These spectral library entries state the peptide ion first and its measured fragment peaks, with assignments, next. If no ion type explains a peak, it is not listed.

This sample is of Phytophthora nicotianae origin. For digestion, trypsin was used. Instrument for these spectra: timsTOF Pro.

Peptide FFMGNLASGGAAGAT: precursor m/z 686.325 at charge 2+
248.125  111 <y3>, 573.261  436 <y8-H2O>, 580.221  218 <b5-NH3>, 591.278  540 <y8>, 597.257  189 <b5>, 644.295  470 <y9-H2O>, 662.308  201 <y9>, 693.307  418 <b6-NH3>, 710.336  999 <b6>, 757.389  272 <y10-H2O>
764.345  343 <b7-NH3>, 781.370  564 <b7>, 868.409  160 <b8>, 907.409  466 <b9-H2O>, 982.452  311 <b10>, 1036.460  304 <b11-NH3>, 1053.475  745 <b11>, 1106.503  167 <b12-H2O>, 1124.529  546 <b12>, 1181.547  371 <b13>
1252.580  395 <b14>
Certainty: very strong

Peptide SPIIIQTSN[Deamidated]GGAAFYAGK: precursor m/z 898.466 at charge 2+
298.178  19 <b3>, 383.267  10 <a4>, 411.261  59 <b4>, 438.243  16 <y4>, 524.344  49 <b5>, 585.303  14 <y5>, 652.405  44 <b6>, 656.350  18 <y6>, 727.383  13 <y7>, 741.371  11 <y15-NH3++>
753.457  48 <b7>, 841.428  41 <y9>, 956.458  24 <y10>, 1043.484  62 <y11>, 1140.595  11 <b12>, 1144.528  66 <y12>, 1255.550  14 <y13-NH3>, 1272.595  82 <y13>, 1385.682  62 <y14>, 1498.770  17 <y15>
1611.857  11 <y16>, 1795.926  999 <precursor>
Certainty: very strong

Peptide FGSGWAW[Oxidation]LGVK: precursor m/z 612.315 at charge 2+
246.183  38 <y2>, 388.160  31 <GSGW internal>, 402.179  31 <SGWA internal>, 416.287  154 <y4>, 444.223  62 <AW[Oxidation]LG internal>, 501.263  86 <y9-H2O++>, 507.239  131 <a5>, 517.221  74 <b5-H2O>, 535.230  155 <b5>, 578.272  268 <a6>
606.271  426 <b6>, 618.365  284 <y5>, 689.401  990 <y6>, 790.346  42 <b7-H2O>, 875.481  545 <y7>, 932.498  812 <y8>, 978.446  38 <b9>, 1001.521  112 <y9-H2O>, 1019.535  760 <y9>, 1058.542  376 <y10-H2O>
1076.558  999 <y10>, 1223.624  510 <precursor>
Certainty: strong